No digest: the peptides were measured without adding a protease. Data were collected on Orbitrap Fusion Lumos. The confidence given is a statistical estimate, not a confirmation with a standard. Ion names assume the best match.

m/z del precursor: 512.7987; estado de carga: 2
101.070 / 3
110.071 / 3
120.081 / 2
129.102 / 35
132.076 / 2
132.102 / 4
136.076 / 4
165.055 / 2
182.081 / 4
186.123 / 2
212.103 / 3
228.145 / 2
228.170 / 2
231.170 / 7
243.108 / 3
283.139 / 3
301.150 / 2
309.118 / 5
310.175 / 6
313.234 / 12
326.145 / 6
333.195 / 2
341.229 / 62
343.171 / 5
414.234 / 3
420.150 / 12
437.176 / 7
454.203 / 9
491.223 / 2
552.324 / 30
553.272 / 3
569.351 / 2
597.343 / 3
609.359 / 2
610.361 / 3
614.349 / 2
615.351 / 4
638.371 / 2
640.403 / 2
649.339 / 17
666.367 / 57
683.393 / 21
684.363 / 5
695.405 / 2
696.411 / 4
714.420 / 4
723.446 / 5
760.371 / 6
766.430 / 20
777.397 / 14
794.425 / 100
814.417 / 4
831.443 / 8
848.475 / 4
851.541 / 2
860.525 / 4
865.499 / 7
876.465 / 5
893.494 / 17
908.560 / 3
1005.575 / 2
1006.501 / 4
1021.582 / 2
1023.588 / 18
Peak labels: [(132.102, "y1 +L"), (231.170, "y2 +V"), (684.363, "y6"), (228.145, "b2 +RA"), (341.229, "b3 +I"), (552.324, "b5 +PN"), (666.367, "b6 +N"), (794.425, "b7 +Q"), (893.494, "b8 +V"), (649.339, "b6-17"), (777.397, "b7-17"), (876.465, "b8-17"), (313.234, "a3"), (638.371, "a6"), (766.430, "a7"), (865.499, "a8"), (212.103, "internal PN"), (243.108, "internal NQ"), (326.145, "internal PNN"), (454.203, "internal PNNQ"), (553.272, "internal PNNQV"), (101.070, "imm. Q")]
Top candidate: RAIPNNQVL
Confidence: firm, 99%
Chemical formula: C44H77N15O13; Theoretical neutral mass: 1023.5825 Da; Mass error: +0.3 ppm; Cleavages seen: 6 of 8; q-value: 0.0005; From protein: Endothelial differentiation-related factor 1 (EDF1, O60869); Location: 113-121; Observed mass: 1023.583 Da; Order taken from the database: R1-A2, P4-N5